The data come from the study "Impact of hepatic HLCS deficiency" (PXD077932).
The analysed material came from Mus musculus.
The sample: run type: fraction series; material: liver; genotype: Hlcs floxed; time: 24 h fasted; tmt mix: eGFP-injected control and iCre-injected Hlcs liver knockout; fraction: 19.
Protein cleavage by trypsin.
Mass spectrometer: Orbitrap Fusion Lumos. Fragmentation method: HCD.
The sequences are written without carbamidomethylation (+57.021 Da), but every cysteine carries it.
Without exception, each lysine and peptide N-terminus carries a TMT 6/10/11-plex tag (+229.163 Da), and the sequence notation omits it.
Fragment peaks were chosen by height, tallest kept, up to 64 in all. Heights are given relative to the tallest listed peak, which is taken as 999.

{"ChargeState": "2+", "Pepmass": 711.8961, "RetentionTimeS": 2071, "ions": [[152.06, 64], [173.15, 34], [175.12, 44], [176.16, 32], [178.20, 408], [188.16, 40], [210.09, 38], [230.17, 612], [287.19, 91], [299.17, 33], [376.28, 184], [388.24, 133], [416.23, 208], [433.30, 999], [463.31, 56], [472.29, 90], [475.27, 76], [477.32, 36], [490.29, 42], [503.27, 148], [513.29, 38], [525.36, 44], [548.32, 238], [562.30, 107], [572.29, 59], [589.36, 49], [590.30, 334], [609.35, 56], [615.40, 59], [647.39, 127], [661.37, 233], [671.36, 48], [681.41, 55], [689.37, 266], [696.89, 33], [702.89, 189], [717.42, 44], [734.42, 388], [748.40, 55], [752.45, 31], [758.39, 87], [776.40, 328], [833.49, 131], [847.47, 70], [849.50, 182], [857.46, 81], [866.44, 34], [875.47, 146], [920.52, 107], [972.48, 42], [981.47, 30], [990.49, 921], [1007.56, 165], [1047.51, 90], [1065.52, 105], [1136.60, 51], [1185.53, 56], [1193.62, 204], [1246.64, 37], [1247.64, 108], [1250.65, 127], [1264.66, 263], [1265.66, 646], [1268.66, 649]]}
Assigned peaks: 376.28 (y_1); 433.30 (y_2); 548.32 (y_3); 647.39 (y_4); 734.42 (y_5); 833.49 (y_6); 920.52 (y_7); 1007.56 (y_8); 1136.60 (y_9); 287.19 (b_1); 416.23 (b_2); 503.27 (b_3); 590.30 (b_4); 689.37 (b_5); 776.40 (b_6); 875.47 (b_7); 990.49 (b_8); 1047.51 (b_9); 572.29 (b_4-H2O); 671.36 (b_5-H2O); 758.39 (b_6-H2O); 857.46 (b_7-H2O); 972.48 (b_8-H2O); 388.24 (a_2); 475.27 (a_3); 562.30 (a_4); 661.37 (a_5); 748.40 (a_6); 847.47 (a_7); 702.89 (precursor-H2O^2); 230.17 (cleaved tag)
Sequence: GESSVSVDGK (99%)
Modifications: only the fixed ones
Molecular formula: C54[13C]8H105N13[15N]2O22
Precursor error: +0.6 ppm
Protein: AP-3 complex subunit delta-1 (Ap3d1, O54774)
Position in protein: 1169-1178
Protein's organism: Mus musculus
Order taken from the database: none